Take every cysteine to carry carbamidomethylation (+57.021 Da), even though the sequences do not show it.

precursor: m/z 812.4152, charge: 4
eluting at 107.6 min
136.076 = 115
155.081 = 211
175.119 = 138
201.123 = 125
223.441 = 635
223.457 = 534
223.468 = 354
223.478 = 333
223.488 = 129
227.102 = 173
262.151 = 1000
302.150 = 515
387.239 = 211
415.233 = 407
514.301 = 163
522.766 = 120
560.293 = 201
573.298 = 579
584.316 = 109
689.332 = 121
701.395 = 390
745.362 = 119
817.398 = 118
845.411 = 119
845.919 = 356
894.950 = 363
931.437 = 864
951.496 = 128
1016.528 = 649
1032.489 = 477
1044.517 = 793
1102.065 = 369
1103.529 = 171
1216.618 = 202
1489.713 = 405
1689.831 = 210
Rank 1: RQFQEQNLPGFLVSLSGELASEDKPVDSR 99%
Chemical formula: C141H224N40O48; Taxon: Cajanus cajan; Termini: one end was not made by the enzyme
Fragment matches:
136.076 = 115 "none"
155.081 = 211 "int PG"
175.119 = 138 "y1"
201.123 = 125 "int SL"
223.441 = 635 "none"
223.457 = 534 "none"
223.468 = 354 "none"
223.478 = 333 "none"
223.488 = 129 "none"
227.102 = 173 "none"
262.151 = 1000 "y2"
302.150 = 515 "int PGF"
387.239 = 211 "none"
415.233 = 407 "int LPGF"
514.301 = 163 "int PGFLV"
522.766 = 120 "b8++"
560.293 = 201 "b4"
573.298 = 579 "y5"
584.316 = 109 "none"
689.332 = 121 "b5"
701.395 = 390 "y6"
745.362 = 119 "y14++"
817.398 = 118 "b6"
845.411 = 119 "y16++"
845.919 = 356 "none"
894.950 = 363 "y17++"
931.437 = 864 "b7"
951.496 = 128 "b17++"
1016.528 = 649 "y19-NH3++"
1032.489 = 477 "y9"
1044.517 = 793 "b8"
1102.065 = 369 "y21++"
1103.529 = 171 "y10"
1216.618 = 202 "y11"
1489.713 = 405 "y14"
1689.831 = 210 "y16"

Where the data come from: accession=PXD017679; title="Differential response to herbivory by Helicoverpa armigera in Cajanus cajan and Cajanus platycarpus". The sample was obtained from Cajanus cajan. The sample: material: leaf. Proteins were digested with trypsin. The mass spectrometer used for acquisition was Q Exactive HF.